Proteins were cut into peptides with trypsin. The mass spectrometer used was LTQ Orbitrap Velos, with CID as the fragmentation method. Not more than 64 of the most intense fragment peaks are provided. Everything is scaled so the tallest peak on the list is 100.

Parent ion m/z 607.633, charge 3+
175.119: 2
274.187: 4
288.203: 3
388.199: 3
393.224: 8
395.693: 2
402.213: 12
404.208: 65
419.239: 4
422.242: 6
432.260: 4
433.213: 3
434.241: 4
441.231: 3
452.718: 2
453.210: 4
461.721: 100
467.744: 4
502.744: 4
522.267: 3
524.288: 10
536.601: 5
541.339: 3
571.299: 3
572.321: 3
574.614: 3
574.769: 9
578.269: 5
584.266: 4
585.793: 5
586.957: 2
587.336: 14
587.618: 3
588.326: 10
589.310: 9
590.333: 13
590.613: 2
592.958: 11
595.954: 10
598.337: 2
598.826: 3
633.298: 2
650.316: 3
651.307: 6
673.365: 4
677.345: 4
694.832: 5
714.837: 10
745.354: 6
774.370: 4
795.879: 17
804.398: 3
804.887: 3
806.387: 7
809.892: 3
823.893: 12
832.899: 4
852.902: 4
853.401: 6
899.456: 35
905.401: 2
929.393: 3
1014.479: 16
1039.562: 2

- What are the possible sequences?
  VNTTTRPEDRQ[Deamidated]EAFR
Chance of being right: 99%

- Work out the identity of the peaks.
  461.721,y7 2+
404.208,y6 2+
899.456,b8
795.879,y13-NH3 2+
1014.479,b9
823.893,b14 2+
714.837,b12 2+
574.769,y9 2+
393.224,y3
745.354,y12-NH3 2+
853.401,y14-NH3 2+ M+1
651.307,y5
694.832,y11-NH3 2+
585.793,b10 2+
852.902,y14-NH3 2+
453.210,y7-NH3 2+
673.365,b6
522.267,y4
574.614,y14 3+
650.316,b11 2+
441.231,b8-H2O 2+
633.298,y5-H2O
452.718,y7-H2O 2+
905.401,y7-NH3
175.119,y1
395.693,y6-NH3 2+